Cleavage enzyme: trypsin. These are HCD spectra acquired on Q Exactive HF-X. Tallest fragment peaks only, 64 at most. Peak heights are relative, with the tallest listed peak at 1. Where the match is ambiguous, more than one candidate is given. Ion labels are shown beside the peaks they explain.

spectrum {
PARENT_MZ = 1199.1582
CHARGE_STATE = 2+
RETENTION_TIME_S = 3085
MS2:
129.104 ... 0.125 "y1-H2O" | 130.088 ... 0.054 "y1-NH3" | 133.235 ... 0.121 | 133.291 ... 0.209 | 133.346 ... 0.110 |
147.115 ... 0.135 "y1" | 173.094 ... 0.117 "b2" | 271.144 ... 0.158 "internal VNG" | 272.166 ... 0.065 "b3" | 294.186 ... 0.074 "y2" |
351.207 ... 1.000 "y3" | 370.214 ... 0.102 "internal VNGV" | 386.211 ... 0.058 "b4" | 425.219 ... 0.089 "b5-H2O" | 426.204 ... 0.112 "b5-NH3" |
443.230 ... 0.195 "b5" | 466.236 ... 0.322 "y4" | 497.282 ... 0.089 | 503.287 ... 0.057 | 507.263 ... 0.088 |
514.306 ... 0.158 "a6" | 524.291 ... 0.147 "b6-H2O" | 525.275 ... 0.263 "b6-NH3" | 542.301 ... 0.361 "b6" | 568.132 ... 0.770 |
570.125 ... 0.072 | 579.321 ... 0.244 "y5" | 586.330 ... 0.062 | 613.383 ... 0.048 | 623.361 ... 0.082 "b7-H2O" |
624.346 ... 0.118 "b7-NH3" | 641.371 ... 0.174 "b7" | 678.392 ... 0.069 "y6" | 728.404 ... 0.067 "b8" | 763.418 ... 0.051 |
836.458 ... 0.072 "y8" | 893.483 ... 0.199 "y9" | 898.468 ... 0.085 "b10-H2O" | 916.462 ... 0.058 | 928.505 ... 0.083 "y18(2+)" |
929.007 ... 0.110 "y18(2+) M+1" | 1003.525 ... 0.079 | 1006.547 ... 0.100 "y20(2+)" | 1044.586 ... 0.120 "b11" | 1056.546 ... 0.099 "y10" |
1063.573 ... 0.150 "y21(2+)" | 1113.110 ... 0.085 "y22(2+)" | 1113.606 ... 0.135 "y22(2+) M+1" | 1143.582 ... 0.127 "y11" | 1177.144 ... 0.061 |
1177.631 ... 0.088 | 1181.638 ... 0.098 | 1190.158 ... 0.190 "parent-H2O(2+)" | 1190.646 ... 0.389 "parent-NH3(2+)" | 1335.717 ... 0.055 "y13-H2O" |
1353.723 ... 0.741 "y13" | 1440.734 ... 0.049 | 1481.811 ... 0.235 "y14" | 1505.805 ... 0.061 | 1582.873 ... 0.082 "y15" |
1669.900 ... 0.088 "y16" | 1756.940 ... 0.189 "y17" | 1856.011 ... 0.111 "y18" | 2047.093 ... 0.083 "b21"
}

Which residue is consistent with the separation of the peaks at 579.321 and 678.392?
Measured gap 99.071 versus residue mass 99.068: a match to valine (V).

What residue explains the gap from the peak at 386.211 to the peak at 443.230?
Observed 57.019, residue mass 57.021, matched to glycine (G).

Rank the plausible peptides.
TAVNGVVSSTKPLSYGGTVIDGFK, near certain, 99%

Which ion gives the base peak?
The signal at m/z 351.207 is annotated y3: the last 3 residues (GFK), charge 1+.

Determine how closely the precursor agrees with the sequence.
The theoretical value, m/z 1199.1366, yields a relative error of +18.0 ppm.

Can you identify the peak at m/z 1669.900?
The ion y16 accounts for m/z 1669.900: the last 16 residues (STKPLSYGGTVIDGFK), charge 1+.

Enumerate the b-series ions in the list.
b2, b3, b4, b5, b6, b7, b8, b11 and b21.